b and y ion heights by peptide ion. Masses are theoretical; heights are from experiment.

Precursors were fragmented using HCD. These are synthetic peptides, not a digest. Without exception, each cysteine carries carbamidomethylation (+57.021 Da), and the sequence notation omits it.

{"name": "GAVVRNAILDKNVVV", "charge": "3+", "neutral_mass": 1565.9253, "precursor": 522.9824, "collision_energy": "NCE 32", "m_z": [118.086, 129.066, 217.155, 228.134, 299.177, 327.203, 334.696, 391.238, 430.266, 447.780, 483.304, 505.293, 558.361, 597.347, 620.872, 626.362, 668.384, 670.406, 673.388, 675.896, 719.941, 725.430, 781.468, 786.472, 894.552, 899.556, 1009.579, 1137.674, 1251.717], "y": [66, 11, 16, 14, 3, 4, 22, 4, 2, 2, 8, 5, 5, 15, 3, 100, 86, 21, 12, 81, 7, 8, 69, 23, 38, 4, 37, 8, 1], "assignment": ["y1+", "b2+", "y2+", "b3+", "b6++", "b4+", "b7++", "b8++", "y4+", "b9++", "b5+", "b10++", "y5+", "b6+", "y11++", "b12++", "b7+", "y12++", "y6+", "b13++", "y13++", "b14++", "b8+", "y7+", "b9+", "y8+", "b10+", "b11+", "b12+"]}

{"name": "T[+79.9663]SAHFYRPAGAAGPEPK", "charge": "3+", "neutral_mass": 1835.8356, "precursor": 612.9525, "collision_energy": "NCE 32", "m_z": [147.113, 244.166, 470.261, 525.788, 598.320, 607.320, 680.854, 726.378, 749.383, 784.902, 797.415, 828.418, 894.468, 1213.632], "y": [11, 100, 2, 3, 4, 18, 34, 6, 66, 4, 2, 7, 8, 2], "assignment": ["y1+", "y2+", "y4+", "y11++", "y6+", "y12++", "y13++", "y8+", "y14++", "y15++", "y9+", "y16++", "y10+", "y12+"]}

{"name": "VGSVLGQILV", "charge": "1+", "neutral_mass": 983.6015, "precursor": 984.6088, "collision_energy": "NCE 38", "m_z": [157.097, 231.170, 244.129, 343.198, 456.282, 513.303, 641.362, 754.446], "y": [18, 14, 100, 28, 20, 6, 13, 4], "assignment": ["b2+", "y2+", "b3+", "b4+", "b5+", "b6+", "b7+", "b8+"]}

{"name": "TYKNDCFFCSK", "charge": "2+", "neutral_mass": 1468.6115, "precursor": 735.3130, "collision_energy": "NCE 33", "m_z": [147.113, 234.145, 265.118, 393.213, 394.175, 507.256, 541.244, 603.258, 622.283, 684.789, 688.312, 782.314, 848.343, 929.382, 963.370, 1076.451, 1077.413, 1205.508, 1236.481], "y": [21, 46, 16, 4, 71, 11, 43, 83, 10, 16, 21, 3, 35, 6, 41, 5, 100, 43, 2], "assignment": ["y1+", "y2+", "b2+", "b3+", "y3+", "b4+", "y4+", "y9++", "b5+", "y10++", "y5+", "b6+", "y6+", "b7+", "y7+", "b8+", "y8+", "y9+", "b9+"]}